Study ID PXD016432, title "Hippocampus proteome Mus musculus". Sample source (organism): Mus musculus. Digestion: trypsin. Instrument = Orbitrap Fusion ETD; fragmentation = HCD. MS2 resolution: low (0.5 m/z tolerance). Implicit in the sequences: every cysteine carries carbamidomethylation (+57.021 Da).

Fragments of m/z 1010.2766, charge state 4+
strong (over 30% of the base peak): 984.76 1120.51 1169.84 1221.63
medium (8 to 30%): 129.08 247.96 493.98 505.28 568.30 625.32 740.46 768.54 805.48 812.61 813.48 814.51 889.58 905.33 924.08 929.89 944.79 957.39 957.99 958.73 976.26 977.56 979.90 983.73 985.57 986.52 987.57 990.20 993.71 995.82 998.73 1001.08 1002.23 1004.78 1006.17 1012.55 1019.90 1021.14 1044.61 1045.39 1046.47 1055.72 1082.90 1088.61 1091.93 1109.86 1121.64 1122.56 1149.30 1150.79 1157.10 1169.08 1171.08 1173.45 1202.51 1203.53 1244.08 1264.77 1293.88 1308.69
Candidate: CSEGVFLLTTTPRPVIVEPLEQLDDEDGLPEKLAQK selected as M+1
Chance of being right: 55%
Precursor neutral mass: 4037.077 Da (M+1 peak)
Peaks accounted for: 813.48 -> y7, 983.73 -> y9, 1019.90 -> y18^2, 1169.08 -> y31^3, 247.96 -> b2, 1169.84 -> b21^2, 129.08 -> y1-H2O, 814.51 -> y7 iso1